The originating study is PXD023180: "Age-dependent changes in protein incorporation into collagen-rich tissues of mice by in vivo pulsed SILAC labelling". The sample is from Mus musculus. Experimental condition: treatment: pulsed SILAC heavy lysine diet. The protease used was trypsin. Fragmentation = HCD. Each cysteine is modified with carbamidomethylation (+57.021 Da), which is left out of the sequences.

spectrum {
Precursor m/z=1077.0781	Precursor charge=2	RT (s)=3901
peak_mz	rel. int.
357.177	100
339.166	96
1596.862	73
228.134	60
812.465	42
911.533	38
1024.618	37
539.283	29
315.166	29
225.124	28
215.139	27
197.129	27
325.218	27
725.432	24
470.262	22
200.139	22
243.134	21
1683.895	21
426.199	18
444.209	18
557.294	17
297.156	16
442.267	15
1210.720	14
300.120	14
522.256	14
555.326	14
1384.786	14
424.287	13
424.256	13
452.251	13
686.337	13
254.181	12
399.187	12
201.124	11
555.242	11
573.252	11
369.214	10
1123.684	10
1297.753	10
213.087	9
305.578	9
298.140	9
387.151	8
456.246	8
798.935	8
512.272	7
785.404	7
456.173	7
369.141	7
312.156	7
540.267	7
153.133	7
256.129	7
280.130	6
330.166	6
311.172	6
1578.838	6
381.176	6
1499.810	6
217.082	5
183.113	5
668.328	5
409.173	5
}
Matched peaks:
  153.13 y1 +K[Label:13C(6)]
  254.18 y2 +T
  325.22 y3 +A
  424.29 y4 +V
  555.33 y5 +M
  725.43 y7 +GL
  812.47 y8 +S
  911.53 y9 +V
  1024.62 y10 +I
  1123.68 y11 +V
  1210.72 y12 +S
  1297.75 y13 +S
  1384.79 y14 +S
  1499.81 y15 +D
  1596.86 y16 +P
  798.94 y16++
  1683.90 y17 +S
  243.13 b2 +EI
  357.18 b3 +N
  470.26 b4 +L
  557.29 b5 +S
  1578.84 y16-H2O
  225.12 b2-H2O
  339.17 b3-H2O
  452.25 b4-H2O
  539.28 b5-H2O
  540.27 b5-NH3
  215.14 a2
  442.27 a4
  183.11 int LS-H2O
  200.14 int IN-CO
  201.12 int LS
  213.09 int PD
  228.13 int IN
  297.16 int NLS-H2O
  300.12 int SPD
  315.17 int NLS
  387.15 int SPDS
  573.25 int PDSSSV
Match: EINLSPDSSSVIVSGLMVATK[Label:13C(6)]
Confidence: confident
Competing matches: none
Modified residues: a heavy SILAC label on K21; Molecular formula: C86[13C]6H159N23O33S; Calculated monoisotopic mass: 2152.1393 Da; Bond coverage: 18 of 20; Protein: Fibronectin (Fn1, P11276); Protein positions: 1857-1877; Precursor neutral mass: 2152.142 Da; Residues the ladder does not order: E1-I2, G15-L16